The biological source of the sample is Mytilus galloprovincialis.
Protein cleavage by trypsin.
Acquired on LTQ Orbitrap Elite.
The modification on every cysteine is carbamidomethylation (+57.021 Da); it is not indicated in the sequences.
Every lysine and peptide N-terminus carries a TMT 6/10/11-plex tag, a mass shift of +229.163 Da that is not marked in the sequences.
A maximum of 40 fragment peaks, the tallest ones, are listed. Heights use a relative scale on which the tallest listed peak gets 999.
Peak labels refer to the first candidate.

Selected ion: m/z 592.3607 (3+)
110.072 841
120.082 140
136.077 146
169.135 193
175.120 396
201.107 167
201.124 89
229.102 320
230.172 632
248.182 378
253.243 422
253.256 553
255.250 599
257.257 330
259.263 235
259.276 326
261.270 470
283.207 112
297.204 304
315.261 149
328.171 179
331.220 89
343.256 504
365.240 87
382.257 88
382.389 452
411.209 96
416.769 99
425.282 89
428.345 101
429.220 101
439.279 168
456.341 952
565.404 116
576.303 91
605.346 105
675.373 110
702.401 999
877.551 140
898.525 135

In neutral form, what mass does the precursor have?
(m/z − 1.00728) × 3 = 1774.060 Da.

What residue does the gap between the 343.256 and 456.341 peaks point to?
Gap: 113.085 | Match: leucine or isoleucine (L/I) | Residue mass: 113.084

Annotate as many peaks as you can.
110.072 (imm H), 175.120 (y1), 201.107 (int. PM-CO), 201.124 (int. VT), 229.102 (int. PM), 230.172 (cleaved tag), 297.204 (b3²⁺), 315.261 (a1), 328.171 (int. VPM), 343.256 (b1), 382.257 (b5²⁺), 428.345 (a2), 429.220 (int. PMVT), 439.279 (b6²⁺), 456.341 (b2), 565.404 (a3), 605.346 (y5), 702.401 (y6), 877.551 (b6), 898.525 (y8)

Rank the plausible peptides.
IIHLGNPVPMVTVR
Certainty: 99%

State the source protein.
Phosphatidylinositol-4,5-bisphosphate 4-phosphatase (MGAL_10B043326, A0A8B6FTZ2), residues 123 to 136.

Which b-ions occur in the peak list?
b1, b2, b3, b5 and b6.